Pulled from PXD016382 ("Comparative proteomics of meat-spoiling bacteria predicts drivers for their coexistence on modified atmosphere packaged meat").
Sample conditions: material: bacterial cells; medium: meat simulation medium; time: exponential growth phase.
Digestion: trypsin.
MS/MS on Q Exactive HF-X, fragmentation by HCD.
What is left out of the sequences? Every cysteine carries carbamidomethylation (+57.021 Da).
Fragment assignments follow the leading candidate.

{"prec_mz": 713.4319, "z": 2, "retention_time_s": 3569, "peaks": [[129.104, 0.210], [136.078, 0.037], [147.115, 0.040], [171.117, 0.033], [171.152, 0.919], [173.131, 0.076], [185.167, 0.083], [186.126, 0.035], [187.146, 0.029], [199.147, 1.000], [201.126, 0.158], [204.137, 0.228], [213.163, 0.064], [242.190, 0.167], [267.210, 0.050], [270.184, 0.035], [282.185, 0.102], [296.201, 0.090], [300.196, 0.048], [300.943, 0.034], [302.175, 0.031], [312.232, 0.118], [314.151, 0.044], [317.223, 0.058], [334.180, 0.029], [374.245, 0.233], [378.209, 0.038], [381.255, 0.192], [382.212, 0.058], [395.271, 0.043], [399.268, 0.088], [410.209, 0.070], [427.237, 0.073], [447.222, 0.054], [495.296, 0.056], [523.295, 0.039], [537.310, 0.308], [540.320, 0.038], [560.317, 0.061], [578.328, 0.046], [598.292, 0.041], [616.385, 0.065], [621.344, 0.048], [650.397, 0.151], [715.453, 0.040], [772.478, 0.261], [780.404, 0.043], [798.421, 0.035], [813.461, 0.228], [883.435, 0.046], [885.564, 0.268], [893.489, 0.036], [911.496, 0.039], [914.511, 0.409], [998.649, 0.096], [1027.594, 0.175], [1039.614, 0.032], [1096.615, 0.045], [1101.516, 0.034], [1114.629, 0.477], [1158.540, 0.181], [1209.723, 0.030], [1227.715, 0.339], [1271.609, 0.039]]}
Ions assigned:
147.12 y1 +K
204.14 y2 +G
317.22 y3 +I
374.25 y4 +G
537.31 y5 +Y
650.40 y6 +I
813.46 y7 +Y
914.51 y8 +T
1027.59 y9 +L
1114.63 y10 +S
1227.72 y11 +I
199.15 b2 +VV
312.23 b3 +I
399.27 b4 +S
129.10 y1-H2O
186.13 y2-H2O
300.20 y3-NH3
1096.62 y10-H2O
381.26 b4-H2O
171.15 a2
173.13 IS-CO internal
185.17 VI-CO internal
201.13 IS internal
213.16 VI internal
302.18 SLT internal
334.18 IYG internal
378.21 LTY internal
136.08 imm. Y
What it could be:
#1 VVISLTYIYGIGK: 99%
Modifications: none; Formula: C69H112N14O18; Precursor mass error: +15.0 ppm; Matched intensity: 70%; Neutral mass: 1424.849 Da
Probably mixed in: LGANAILGVSIAVAR, 2+, precursor 712.94. Ions: b2 171.12, b5 427.24, b6 540.32, y6 616.39, y7 715.45, y8 772.48, y9 885.56, y10 998.65